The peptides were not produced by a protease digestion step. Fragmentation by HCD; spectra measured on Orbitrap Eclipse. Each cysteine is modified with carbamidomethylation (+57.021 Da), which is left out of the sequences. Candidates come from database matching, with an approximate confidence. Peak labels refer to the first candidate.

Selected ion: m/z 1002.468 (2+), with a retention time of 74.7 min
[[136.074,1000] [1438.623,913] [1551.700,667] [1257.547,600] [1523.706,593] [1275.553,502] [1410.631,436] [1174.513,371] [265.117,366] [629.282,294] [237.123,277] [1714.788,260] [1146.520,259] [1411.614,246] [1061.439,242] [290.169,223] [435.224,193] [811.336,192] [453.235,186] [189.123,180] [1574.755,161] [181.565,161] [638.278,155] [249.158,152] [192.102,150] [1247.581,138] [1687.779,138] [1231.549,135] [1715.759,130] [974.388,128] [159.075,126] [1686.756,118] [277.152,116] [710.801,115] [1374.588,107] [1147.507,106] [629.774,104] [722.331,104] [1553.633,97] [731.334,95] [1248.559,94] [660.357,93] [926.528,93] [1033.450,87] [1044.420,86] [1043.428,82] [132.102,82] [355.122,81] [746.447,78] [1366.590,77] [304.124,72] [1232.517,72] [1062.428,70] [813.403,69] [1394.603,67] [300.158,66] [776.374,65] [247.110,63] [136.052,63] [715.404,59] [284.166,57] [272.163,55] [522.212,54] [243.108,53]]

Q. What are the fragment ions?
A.
132.10  y1
136.07  imm(Y)
159.08  internal TG
189.12  y2
237.12  internal TY-CO
243.11  internal NQ
247.11  internal TY-H2O
249.16  internal YI-CO
265.12  internal TY
272.16  y3-H2O
277.15  internal YI
290.17  y3
355.12  b3
435.22  y4-H2O
453.24  y4
522.21  b9-H2O++
629.28  b11-H2O++
629.77  b11-NH3++
638.28  b11++
710.80  b12-H2O++
811.34  b7
974.39  b8
1043.43  b9-H2O
1044.42  b9-NH3
1061.44  b9
1146.52  a10
1174.51  b10
1257.55  b11-H2O
1275.55  b11
1410.63  a12
1438.62  b12
1523.71  a13
1551.70  b13
1714.79  b14

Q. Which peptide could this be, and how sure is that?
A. (pyro)-QENQDGRYSLTYIYTGL, secure, 99%

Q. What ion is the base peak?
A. The ion imm(Y) gives the peak at m/z 136.074; it corresponds to the immonium ion of tyrosine.

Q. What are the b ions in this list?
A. b3, b7, b8, b9, b10, b11, b12, b13 and b14.